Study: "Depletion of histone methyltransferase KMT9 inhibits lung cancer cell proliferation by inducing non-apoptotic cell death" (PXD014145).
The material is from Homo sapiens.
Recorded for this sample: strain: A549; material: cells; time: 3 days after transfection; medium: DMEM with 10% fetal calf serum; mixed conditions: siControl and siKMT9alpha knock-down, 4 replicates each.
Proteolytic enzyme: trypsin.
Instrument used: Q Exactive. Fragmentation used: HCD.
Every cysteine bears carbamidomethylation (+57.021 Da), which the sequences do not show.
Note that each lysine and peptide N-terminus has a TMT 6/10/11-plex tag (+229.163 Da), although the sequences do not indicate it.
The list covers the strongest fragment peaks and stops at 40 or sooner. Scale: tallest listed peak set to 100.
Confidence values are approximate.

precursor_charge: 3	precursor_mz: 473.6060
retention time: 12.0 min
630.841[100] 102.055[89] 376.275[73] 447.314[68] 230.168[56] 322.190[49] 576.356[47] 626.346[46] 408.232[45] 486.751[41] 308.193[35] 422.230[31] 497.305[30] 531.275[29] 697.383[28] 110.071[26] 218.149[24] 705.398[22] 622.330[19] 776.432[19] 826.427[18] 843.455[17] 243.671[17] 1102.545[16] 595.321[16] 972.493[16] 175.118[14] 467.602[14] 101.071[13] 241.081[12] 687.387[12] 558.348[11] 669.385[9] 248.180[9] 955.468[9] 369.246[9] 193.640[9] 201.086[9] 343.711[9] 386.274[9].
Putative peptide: RQEAEEAK
Chance of being right: 99%
Modifications: only the fixed ones
Calculated mass: 1417.7931 Da
Explained intensity: 65%
Cleavages seen: 6 of 7
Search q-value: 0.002
Termini: one end was not made by the enzyme
Residues whose order the peaks leave open: Q2-E3
Annotation: 101.07 Imm-Q, 102.06 Imm-E, 193.64 b1++, 201.09 int EA, 230.17 whole tag, 322.19 b3++, 376.28 y1, 386.27 b1, 422.23 b5++, 447.31 y2, 467.60 parent-H2O+++, 486.75 b6++, 497.31 b2-NH3, 558.35 y3-H2O, 576.36 y3, 626.35 b3-NH3, 687.39 y4-H2O, 697.38 b4-NH3, 705.40 y4, 776.43 y5, 826.43 b5-NH3, 843.46 b5, 955.47 b6-NH3, 972.49 b6